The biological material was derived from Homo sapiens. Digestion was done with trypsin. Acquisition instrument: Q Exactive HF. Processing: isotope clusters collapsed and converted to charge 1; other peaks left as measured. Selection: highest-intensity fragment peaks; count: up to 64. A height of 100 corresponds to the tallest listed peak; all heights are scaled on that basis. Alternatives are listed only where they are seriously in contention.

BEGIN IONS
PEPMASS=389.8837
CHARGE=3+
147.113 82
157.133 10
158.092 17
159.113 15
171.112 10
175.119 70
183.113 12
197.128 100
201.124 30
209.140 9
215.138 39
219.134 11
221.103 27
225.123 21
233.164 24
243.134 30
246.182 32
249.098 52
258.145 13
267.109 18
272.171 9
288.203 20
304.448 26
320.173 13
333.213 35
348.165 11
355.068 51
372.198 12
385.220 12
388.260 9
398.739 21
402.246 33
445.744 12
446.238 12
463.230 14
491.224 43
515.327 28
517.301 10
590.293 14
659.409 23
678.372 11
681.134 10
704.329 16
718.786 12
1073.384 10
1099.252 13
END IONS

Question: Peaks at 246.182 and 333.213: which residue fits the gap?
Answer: That is a gap of 87.031, so it matches serine (S) (residue mass 87.032).

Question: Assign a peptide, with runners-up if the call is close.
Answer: ELEHVNLSVK
Reliability: firm, 99%
Alternatives: -

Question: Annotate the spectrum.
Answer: 147.113 = y1, 491.224 = b4-H2O, 215.138 = a2, 333.213 = y3, 246.182 = y2, 243.134 = b2, 659.409 = y6, 225.123 = b2-H2O, 398.739 = y7^2, 590.293 = b5-H2O

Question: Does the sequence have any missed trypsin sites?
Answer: There are none.

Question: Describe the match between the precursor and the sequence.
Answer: Since the calculated m/z is 389.8838, the error works out to -0.2 ppm.

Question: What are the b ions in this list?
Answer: b2.